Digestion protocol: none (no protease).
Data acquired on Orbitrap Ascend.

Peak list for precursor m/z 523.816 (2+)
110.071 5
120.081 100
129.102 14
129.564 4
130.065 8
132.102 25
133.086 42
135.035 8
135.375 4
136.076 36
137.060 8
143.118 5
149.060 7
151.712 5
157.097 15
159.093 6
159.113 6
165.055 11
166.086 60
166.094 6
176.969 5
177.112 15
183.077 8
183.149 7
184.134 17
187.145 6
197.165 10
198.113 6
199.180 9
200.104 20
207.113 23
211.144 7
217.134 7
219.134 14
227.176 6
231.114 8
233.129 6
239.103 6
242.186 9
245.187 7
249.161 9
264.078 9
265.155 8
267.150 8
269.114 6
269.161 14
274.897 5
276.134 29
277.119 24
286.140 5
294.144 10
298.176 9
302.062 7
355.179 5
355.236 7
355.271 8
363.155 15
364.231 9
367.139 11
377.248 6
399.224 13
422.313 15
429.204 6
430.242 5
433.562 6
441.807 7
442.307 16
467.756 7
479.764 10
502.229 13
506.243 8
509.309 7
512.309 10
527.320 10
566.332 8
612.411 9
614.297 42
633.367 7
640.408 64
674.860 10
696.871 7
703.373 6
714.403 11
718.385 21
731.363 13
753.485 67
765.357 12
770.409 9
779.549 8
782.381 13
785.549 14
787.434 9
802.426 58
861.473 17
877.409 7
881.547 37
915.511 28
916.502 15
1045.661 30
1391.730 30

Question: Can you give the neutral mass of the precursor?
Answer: It is 1045.617 Da, since (m/z − 1.00728) × 2 gives that value.

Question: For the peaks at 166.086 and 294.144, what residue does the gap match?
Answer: The gap amounts to 128.058; the matching residue is glutamine (Q) at residue mass 128.059.

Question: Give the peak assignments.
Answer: 166.086 y(1) +F, 294.144 y(2) +Q, 242.186 b(2) +KI, 355.271 b(3) +I, 527.320 b(5) +GD, 640.408 b(6) +L, 753.485 b(7) +L, 377.248 b(7)(2+), 881.547 b(8) +Q, 276.134 y(2)-H2O, 277.119 y(2)-NH3, 787.434 y(7)-H2O, 509.309 b(5)-H2O, 612.411 a(6), 286.140 internal IGD, 355.236 internal LLQ, 399.224 internal IIGD, 120.081 immonium F

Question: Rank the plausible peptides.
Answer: {"KIIGDLLQF": "99%"}